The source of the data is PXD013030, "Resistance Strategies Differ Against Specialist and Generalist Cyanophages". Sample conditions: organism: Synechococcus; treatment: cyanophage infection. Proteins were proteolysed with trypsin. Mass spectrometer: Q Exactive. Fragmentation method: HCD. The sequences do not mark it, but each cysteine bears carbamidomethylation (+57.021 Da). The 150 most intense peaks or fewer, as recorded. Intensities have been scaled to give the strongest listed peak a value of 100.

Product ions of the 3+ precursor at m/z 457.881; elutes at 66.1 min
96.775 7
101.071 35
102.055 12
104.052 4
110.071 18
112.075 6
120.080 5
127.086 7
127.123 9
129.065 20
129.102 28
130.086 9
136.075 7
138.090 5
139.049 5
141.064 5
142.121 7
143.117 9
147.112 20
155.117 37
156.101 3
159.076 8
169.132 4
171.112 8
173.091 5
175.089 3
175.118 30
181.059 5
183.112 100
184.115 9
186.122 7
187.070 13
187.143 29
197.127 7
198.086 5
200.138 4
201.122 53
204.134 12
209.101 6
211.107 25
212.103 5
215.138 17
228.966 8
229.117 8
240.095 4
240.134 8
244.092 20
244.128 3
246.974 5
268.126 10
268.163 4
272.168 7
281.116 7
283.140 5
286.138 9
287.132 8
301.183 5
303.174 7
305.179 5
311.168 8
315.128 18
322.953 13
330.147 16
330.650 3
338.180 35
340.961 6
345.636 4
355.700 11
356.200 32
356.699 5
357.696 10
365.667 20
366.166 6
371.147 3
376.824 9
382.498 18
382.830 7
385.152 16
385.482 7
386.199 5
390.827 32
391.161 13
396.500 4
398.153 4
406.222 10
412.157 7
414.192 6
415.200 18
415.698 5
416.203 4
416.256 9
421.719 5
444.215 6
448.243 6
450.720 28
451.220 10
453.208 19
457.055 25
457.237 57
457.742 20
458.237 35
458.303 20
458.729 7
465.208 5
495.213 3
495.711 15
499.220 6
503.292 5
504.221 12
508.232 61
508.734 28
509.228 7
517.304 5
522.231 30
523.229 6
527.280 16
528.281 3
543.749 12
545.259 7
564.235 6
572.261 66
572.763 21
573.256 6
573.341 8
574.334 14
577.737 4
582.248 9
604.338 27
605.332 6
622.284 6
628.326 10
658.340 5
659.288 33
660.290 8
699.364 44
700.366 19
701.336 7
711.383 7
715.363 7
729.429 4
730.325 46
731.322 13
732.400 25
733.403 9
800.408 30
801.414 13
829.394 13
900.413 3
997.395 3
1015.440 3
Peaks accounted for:
* 147.112 = y(1)
* 204.134 = y(2)
* 305.179 = y(3)
* 465.208 = y(4)
* 522.231 = y(5)
* 659.288 = y(6)
* 330.147 = y(6)(2+)
* 730.325 = y(7)
* 365.667 = y(7)(2+)
* 829.394 = y(8)
* 415.200 = y(8)(2+)
* 450.720 = y(9)(2+)
* 508.232 = y(10)(2+)
* 543.749 = y(11)(2+)
* 572.261 = y(12)(2+)
* 229.117 = b(2)
* 286.138 = b(3)
* 129.102 = y(1)-18
* 130.086 = y(1)-17
* 186.122 = y(2)-18
* 504.221 = y(5)-18
* 211.107 = b(2)-18
* 268.126 = b(3)-18
* 102.055 = a(1)
* 201.122 = a(2)
* 244.092 = GAD internal
* 315.128 = GADA internal
* 110.071 = imm. H
* 330.650 = y(6)(2+)+i
* 366.166 = y(7)(2+)+i
* 415.698 = y(8)(2+)+i
* 416.203 = y(8)(2+)+2i
* 451.220 = y(9)(2+)+i
* 508.734 = y(10)(2+)+i
* 572.763 = y(12)(2+)+i
* 660.290 = y(6)+i
* 731.322 = y(7)+i
Candidates:
  EVGADAVAHGCTGK - secure, 99%
Modifications: only the fixed ones
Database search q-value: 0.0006
Precursor neutral mass: 1370.621 Da
Residues the ladder does not order: E1-V2